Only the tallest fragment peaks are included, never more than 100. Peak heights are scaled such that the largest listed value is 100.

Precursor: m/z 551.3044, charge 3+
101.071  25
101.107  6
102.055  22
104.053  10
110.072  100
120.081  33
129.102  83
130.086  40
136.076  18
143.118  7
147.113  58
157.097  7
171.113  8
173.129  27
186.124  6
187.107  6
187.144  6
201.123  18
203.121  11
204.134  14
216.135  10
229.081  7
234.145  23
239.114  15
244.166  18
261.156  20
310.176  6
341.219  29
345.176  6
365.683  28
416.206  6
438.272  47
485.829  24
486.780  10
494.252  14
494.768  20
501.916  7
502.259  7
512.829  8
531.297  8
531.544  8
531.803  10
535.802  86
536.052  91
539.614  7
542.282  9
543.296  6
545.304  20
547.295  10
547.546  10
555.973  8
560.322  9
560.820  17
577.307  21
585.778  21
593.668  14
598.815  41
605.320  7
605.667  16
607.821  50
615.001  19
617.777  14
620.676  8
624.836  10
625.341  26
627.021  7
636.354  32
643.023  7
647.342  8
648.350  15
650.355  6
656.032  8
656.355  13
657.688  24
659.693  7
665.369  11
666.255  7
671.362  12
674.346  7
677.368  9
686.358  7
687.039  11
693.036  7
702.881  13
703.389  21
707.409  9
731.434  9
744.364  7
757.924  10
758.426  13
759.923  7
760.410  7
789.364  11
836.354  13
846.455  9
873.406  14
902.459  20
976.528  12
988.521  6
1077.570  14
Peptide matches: {"HTFFRLVSPEPPPK": "high"}
PTMs: none; Molecular formula: C79H118N20O19; Monoisotopic mass: 1650.8882 Da; Cleavages seen: 10 of 13; From protein: Band 4.1-like protein 1 (Epb41l1, Q9Z2H5); Observed mass: 1650.891 Da; Peptide ends: one end was not made by the enzyme; Order not fixed by the main ion series: L6-S8
Peak labels: 101.107 Imm-K; 102.055 Imm-E; 110.072 Imm-H; 120.081 Imm-F; 129.102 y1-H2O; 130.086 y1-NH3; 147.113 y1; 171.113 y3^2+; 239.114 b2; 244.166 y2; 341.219 y3; 345.176 b5^2+; 438.272 y4; 494.768 b8^2+; 543.296 b9^2+; 545.304 prec-H2O^3+; 560.322 y10^2+; 598.815 b10-H2O^2+; 607.821 b10^2+; 625.341 y11-NH3^2+; 647.342 y6-NH3; 656.355 b11^2+; 707.409 y12^2+; 757.924 y13^2+; 758.426 y13^2+ M+1; 988.521 b8

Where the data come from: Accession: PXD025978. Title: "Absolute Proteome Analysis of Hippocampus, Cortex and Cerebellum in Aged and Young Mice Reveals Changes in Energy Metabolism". Species: Mus musculus. Recorded for this sample: strain: C57BL/10J; extract: SDS lysate, MED FASP LysC and trypsin digest. Digestion enzyme: trypsin. These are HCD spectra acquired on Q Exactive HF.